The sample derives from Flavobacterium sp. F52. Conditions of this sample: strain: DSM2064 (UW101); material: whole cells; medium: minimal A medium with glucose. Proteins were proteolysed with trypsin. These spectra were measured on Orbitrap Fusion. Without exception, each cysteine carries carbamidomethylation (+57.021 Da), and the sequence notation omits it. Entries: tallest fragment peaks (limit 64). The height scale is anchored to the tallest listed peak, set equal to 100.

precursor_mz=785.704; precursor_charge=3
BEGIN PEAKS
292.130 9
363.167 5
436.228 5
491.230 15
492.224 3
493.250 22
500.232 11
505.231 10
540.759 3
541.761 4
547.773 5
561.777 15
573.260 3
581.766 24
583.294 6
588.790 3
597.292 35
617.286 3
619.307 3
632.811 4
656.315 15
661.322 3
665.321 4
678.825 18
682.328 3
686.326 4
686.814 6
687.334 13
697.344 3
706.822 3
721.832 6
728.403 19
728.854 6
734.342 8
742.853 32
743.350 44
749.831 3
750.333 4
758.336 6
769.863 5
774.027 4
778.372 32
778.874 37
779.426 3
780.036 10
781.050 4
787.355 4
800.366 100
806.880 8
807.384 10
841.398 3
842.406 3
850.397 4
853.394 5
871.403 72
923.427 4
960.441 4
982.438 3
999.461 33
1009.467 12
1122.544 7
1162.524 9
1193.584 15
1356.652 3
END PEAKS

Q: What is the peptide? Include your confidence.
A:
* KPYETFGGEIAYQAGSYGFNR - 99%

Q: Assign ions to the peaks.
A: y3+ 436.228 | y4+ 493.250 | y5+ 656.315 | y6+ 743.350 | y7+ 800.366 | y8+ 871.403 | y9+ 999.461 | y9++ 500.232 | y10+ 1162.524 | y10++ 581.766 | y11++ 617.286 | b5+ 619.307 | b9+ 1009.467 | b9++ 505.231 | b10+ 1122.544 | b10++ 561.777 | b11+ 1193.584 | b11++ 597.292 | b12+ 1356.652 | b12++ 678.825 | b13++ 742.853 | b14++ 778.372 | b15++ 806.880 | b16++ 850.397 | b18++ 960.441 | y6-H2O++ 363.167 | y8-H2O+ 853.394 | y9-NH3+ 982.438 | y9-H2O++ 491.230 | y10-NH3++ 573.260 | y12-NH3++ 665.321 | y14-NH3++ 758.336 | b13-NH3++ 734.342 | b14-NH3++ 769.863 | b16-H2O++ 841.398 | b17-NH3++ 923.427 | precursor-NH3+++ 780.036 | int YQ 292.130 | b14++ isotope 778.874 | b15++ isotope 807.384

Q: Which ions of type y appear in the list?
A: y3, y4, y5, y6, y7, y8, y9, y10 and y11.

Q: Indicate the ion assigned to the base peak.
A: Peak at m/z 800.366, assigned y7+: the last 7 residues (GSYGFNR), charge 1+.